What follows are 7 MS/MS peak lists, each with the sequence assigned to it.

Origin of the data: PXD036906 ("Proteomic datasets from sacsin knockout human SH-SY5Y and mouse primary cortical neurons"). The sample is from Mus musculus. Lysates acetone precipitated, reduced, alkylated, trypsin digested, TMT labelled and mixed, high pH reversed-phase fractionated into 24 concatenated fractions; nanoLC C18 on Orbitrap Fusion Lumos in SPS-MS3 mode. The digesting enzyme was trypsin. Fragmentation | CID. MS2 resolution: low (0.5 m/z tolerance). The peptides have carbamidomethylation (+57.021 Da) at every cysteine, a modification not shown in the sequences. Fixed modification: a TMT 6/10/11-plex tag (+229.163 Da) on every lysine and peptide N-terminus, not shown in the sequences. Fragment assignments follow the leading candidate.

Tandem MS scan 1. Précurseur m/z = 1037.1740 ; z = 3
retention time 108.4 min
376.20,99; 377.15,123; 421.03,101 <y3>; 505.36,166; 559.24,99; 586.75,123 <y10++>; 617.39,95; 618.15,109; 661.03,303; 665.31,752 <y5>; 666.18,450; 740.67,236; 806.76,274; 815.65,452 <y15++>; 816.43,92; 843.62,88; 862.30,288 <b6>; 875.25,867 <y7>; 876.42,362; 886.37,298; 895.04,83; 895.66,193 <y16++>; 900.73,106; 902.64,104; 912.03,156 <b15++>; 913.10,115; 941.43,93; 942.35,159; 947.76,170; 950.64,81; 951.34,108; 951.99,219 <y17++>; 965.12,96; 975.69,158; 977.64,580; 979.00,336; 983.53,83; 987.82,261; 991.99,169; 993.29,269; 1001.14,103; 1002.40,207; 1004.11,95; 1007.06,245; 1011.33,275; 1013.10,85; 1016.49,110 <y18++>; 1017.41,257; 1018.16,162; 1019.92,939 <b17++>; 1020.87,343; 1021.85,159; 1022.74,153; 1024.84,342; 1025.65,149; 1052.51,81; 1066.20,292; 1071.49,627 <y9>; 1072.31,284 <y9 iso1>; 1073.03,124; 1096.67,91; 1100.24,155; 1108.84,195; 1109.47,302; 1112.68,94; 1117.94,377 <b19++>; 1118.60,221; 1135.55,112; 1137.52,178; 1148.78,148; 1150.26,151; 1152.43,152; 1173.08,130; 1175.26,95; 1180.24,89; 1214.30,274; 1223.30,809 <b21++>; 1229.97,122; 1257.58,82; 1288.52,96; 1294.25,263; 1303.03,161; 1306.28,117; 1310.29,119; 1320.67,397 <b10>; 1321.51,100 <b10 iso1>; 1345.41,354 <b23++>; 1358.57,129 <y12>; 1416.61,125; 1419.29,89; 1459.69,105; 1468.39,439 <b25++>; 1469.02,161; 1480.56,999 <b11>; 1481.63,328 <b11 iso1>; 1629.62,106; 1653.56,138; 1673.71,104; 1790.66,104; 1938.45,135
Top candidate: DSLADMSEELCPSSADTPVPLPFFVR
ID confidence: 90%
PTMs: only the fixed ones | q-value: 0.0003 | Taxon: Mus musculus | Neutral mass: 3108.500 Da

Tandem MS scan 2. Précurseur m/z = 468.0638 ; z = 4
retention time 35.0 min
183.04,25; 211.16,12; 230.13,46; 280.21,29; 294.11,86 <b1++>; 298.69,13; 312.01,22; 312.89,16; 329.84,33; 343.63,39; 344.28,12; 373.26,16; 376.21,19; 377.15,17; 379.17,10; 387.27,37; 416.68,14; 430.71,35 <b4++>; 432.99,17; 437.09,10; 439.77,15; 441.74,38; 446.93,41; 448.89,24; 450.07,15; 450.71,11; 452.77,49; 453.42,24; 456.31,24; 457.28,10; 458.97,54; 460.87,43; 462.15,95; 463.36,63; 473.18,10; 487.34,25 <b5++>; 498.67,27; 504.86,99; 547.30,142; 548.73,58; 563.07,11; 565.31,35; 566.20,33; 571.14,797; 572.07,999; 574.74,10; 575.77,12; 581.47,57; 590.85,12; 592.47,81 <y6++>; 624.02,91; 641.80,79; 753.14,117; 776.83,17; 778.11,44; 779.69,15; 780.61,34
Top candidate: KVSSIYKK
ID confidence: 90%
PTMs: only the fixed ones | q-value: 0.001 | Taxon: Mus musculus | Neutral mass: 1868.226 Da

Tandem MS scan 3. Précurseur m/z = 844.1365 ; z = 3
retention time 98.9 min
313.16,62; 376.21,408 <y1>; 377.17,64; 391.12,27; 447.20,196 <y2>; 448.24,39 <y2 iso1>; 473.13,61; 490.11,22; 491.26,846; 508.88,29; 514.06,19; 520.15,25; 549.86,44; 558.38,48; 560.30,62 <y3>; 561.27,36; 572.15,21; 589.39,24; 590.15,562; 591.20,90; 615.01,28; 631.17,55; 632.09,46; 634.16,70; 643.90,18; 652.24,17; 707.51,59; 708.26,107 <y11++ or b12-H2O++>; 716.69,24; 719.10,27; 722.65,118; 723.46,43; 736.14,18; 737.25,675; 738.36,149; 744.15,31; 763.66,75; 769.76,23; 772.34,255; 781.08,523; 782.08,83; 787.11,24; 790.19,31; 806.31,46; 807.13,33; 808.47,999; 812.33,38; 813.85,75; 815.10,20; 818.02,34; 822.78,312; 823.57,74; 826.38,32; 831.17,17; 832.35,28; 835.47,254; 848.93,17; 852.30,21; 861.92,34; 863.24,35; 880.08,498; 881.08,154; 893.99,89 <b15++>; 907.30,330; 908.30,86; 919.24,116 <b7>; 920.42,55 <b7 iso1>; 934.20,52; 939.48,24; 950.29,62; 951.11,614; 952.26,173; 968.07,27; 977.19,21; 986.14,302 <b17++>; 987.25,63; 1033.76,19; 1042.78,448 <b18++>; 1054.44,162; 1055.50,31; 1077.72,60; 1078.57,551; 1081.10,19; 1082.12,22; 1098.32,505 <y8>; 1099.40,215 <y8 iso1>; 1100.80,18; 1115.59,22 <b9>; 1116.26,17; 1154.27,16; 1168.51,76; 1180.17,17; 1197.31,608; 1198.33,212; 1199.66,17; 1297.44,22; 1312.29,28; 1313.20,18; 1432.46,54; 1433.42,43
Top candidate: FSTPDAAPVSTEPAWLALAK
ID confidence: 90%
PTMs: only the fixed ones | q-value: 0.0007 | Neutral mass: 2529.388 Da

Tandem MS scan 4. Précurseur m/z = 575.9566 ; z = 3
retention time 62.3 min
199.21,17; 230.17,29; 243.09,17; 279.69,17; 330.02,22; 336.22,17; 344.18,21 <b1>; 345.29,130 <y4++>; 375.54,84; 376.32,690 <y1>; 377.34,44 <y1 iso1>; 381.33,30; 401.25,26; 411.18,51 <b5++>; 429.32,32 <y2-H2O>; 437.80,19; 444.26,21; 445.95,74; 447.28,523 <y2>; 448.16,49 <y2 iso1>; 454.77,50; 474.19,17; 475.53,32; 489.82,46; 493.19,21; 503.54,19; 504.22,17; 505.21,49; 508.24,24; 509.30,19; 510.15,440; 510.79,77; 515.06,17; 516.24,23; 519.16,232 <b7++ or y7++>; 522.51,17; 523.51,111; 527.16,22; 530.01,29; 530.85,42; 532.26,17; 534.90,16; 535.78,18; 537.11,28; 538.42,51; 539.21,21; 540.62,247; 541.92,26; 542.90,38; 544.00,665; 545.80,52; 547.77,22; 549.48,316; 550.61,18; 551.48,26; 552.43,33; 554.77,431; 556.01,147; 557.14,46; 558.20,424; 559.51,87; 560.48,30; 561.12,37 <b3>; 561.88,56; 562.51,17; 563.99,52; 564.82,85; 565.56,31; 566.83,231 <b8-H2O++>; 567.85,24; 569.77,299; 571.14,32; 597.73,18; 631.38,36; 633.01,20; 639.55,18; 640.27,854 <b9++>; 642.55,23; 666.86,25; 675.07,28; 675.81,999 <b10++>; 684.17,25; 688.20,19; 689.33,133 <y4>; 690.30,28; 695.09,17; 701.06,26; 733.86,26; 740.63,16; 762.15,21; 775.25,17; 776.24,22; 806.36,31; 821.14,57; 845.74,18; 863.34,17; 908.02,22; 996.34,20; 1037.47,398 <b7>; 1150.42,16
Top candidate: NCGEMSEIEAK
ID confidence: 99%
PTMs: only the fixed ones | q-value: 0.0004 | Taxon: Mus musculus | Neutral mass: 1724.848 Da

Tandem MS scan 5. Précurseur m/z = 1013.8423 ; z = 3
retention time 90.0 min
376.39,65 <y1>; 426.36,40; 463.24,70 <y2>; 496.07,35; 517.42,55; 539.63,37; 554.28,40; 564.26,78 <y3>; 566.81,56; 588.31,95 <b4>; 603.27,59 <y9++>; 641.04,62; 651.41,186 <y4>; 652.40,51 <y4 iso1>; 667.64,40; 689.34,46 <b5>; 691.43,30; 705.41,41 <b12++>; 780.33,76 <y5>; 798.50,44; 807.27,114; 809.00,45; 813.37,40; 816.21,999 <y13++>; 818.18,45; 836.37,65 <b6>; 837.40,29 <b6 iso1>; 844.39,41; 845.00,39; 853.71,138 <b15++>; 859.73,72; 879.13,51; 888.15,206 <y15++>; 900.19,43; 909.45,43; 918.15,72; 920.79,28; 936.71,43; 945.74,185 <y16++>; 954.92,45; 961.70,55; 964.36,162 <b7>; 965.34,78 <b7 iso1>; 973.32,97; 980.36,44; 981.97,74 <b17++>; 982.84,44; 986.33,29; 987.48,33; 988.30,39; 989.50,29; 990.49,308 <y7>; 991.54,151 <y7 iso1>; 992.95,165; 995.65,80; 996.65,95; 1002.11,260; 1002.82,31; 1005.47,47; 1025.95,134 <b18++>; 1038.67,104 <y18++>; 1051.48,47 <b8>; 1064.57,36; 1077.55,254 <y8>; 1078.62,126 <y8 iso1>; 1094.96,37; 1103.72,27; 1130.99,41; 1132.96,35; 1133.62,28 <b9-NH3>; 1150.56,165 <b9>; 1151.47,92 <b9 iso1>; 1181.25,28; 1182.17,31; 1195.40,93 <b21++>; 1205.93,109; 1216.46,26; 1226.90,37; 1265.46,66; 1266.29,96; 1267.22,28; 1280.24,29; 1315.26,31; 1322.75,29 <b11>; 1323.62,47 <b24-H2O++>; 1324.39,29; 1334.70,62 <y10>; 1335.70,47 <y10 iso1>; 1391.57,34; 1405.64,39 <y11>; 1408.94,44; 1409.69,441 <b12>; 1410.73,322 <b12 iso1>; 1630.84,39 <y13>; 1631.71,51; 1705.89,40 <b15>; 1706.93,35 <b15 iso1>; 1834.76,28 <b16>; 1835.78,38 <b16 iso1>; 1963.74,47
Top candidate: DTAATFQSVDGSPQAEQSPLESTSK
ID confidence: 99%
PTMs: only the fixed ones | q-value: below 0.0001 | Taxon: Mus musculus | Neutral mass: 3038.505 Da

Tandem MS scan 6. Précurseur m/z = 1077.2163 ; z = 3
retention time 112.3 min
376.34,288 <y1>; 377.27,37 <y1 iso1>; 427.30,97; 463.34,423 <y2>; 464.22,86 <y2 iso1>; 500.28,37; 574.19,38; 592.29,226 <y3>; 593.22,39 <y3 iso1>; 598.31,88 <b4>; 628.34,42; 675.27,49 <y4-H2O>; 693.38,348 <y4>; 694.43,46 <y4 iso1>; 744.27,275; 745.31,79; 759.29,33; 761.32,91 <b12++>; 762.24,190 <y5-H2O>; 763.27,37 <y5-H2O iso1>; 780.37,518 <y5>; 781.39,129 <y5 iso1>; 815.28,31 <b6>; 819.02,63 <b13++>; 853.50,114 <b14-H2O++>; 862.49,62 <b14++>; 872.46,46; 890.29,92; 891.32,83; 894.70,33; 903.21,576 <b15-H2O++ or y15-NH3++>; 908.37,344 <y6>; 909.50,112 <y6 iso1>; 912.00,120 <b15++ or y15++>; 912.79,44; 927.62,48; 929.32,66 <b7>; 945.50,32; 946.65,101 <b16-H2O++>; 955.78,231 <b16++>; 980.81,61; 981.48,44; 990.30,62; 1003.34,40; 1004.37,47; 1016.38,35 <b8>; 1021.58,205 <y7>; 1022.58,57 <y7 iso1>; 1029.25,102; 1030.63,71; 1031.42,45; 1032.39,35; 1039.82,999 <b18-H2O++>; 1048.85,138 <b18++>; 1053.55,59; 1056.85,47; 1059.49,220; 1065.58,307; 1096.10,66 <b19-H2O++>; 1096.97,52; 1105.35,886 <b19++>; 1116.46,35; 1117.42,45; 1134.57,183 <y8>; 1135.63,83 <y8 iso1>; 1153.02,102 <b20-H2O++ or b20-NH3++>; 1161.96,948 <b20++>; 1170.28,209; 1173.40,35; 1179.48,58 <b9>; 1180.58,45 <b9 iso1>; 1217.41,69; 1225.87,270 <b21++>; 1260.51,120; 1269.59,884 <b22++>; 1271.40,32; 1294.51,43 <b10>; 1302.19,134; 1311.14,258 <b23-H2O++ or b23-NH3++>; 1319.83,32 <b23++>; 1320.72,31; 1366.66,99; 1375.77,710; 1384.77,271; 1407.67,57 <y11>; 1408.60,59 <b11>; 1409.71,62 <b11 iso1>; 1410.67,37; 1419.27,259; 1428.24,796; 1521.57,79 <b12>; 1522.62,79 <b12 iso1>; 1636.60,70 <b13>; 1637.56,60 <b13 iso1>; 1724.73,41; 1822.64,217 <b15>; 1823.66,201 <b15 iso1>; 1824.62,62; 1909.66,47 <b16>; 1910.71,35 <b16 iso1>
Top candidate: TGPLGCNSYDNLDSVSSVLLQSTESK
ID confidence: 99%
PTMs: only the fixed ones | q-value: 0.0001 | Taxon: Mus musculus | Neutral mass: 3228.627 Da

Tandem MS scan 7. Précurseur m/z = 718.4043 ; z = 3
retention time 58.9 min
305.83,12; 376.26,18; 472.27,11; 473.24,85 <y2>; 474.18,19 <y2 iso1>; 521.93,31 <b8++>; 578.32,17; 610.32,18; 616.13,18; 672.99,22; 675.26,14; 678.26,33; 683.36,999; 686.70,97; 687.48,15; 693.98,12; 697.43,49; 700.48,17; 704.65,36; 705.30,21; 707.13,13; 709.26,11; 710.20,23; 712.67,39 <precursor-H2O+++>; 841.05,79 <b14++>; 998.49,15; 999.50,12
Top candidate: DATVAQQVLSDSVHPK
ID confidence: 90%
PTMs: only the fixed ones | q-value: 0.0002 | Taxon: Mus musculus | Neutral mass: 2152.191 Da